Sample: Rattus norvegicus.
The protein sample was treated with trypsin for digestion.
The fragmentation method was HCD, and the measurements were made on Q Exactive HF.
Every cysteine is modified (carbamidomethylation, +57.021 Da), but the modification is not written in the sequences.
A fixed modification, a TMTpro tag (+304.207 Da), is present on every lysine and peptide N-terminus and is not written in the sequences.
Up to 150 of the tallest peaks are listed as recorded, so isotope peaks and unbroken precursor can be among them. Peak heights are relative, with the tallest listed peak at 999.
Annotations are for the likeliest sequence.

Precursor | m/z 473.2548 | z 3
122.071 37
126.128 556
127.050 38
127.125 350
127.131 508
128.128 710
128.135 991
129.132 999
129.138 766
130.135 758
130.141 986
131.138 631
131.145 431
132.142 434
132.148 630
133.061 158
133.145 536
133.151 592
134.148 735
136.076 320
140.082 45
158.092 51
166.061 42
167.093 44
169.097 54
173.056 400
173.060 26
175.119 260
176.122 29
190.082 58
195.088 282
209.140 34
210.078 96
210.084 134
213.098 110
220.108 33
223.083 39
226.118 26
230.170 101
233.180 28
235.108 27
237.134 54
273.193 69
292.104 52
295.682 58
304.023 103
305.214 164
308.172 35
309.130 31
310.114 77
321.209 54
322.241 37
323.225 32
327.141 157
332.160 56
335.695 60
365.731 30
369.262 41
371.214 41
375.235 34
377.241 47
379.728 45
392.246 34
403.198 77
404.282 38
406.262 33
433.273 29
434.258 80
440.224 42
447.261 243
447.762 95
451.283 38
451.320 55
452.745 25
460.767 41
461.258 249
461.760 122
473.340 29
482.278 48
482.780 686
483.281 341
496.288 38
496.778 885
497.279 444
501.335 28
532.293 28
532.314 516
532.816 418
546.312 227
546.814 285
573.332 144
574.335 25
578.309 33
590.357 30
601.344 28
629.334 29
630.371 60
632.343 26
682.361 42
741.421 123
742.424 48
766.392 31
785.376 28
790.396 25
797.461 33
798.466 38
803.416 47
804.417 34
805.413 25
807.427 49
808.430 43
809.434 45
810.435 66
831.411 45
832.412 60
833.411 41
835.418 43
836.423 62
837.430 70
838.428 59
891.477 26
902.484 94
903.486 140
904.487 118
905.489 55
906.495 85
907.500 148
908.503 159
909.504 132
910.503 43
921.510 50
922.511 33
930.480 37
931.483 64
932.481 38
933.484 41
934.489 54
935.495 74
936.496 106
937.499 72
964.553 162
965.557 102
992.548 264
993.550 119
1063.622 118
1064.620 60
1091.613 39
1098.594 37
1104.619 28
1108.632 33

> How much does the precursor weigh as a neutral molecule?
Result 1416.743 Da; calc: (m/z − 1.00728) × 3.

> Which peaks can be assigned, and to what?
y2 at 190.082, y3 at 327.141, b1 at 434.258, b2 at 590.357, b2(2+) at 295.682, b4(2+) at 379.728, b5 at 921.510, b5(2+) at 461.258, b6 at 992.548, b6(2+) at 496.778, b7 at 1091.613, b7(2+) at 546.312, y2-17 at 173.056, y3-18 at 309.130, y3-17 at 310.114, b2-17 at 573.332, b3-17(2+) at 335.695, b4-17 at 741.421, b4-17(2+) at 371.214, b5-17(2+) at 452.745, a1 at 406.262, a6 at 964.553, a7 at 1063.622, int(AVH) at 308.172, int(PAY) at 332.160, int(PAYA) at 403.198, Y immonium at 136.076, intact tag at 305.214, tag reporter at 126.128, tag reporter at 127.125, tag reporter at 127.131, tag reporter at 128.128, tag reporter at 128.135, tag reporter at 129.132, tag reporter at 129.138, tag reporter at 130.135, tag reporter at 130.141, tag reporter at 131.138, tag reporter at 131.145, tag reporter at 132.142, tag reporter at 132.148, tag reporter at 133.145, tag reporter at 133.151, tag reporter at 134.148, b5(2+) 13C at 461.760, b6(2+) 13C at 497.279, b7(2+) 13C at 546.814, b2-17 13C at 574.335, b4-17 13C at 742.424, b5 13C at 922.511, a6 13C at 965.557, b6 13C at 993.550, a7 13C at 1064.620

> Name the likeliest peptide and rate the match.
ERPAYAVHGN
Est. probability: 0.99
Runners-up: none found

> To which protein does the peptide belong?
Coatomer subunit alpha (Copa, G3V6T1), residues 325 to 334; it is shared, with other genes numbering 1.

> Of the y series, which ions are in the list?
y2 and y3.

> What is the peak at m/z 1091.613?
Identity of m/z 1091.613: b7 - the first 7 residues (ERPAYAV), charge 1+.